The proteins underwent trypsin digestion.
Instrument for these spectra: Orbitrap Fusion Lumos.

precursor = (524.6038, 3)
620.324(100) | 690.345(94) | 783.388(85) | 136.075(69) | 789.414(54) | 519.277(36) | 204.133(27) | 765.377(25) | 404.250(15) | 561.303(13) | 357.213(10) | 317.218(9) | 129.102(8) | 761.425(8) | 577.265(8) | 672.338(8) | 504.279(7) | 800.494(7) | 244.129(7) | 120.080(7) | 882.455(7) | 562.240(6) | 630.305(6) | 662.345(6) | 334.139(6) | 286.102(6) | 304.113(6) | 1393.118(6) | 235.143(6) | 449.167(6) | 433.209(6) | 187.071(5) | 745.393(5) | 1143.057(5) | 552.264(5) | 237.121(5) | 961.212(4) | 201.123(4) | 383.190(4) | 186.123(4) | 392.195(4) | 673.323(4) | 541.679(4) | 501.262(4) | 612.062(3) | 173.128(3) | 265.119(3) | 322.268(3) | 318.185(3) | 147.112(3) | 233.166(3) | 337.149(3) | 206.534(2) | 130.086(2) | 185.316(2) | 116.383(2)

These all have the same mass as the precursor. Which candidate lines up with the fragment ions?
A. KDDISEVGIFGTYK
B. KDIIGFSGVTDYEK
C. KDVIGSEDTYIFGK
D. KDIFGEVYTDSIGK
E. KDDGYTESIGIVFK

D, that is, KDIFGEVYTDSIGK. The b and y ion matches total 2 for A, 4 for B, 3 for C, 15 for D and 2 for E.

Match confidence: 0.99
Annotated peaks: Imm-F (120.080), y1-H2O (129.102), y1-NH3 (130.086), Imm-Y (136.075), y1 (147.112), int. SI-CO (173.128), y2-H2O (186.123), int. GE (187.071), int. SI (201.123), y2 (204.133), int. YT-CO (237.121), b2 (244.129), int. YT (265.119), int. TDS-H2O (286.102), int. TDS (304.113), y3 (317.218), int. FGE (334.139), b3 (357.213), y7-H2O^2 (383.190), y7^2 (392.195), y4 (404.250), int. DIFG (433.209), y5-H2O (501.262), b4 (504.279), y5 (519.277), b5 (561.303), y6 (620.324), b6-H2O (672.338), b6-NH3 (673.323), b6 (690.345), y7-H2O (765.377), y7 (783.388), b7 (789.414), y8 (882.455)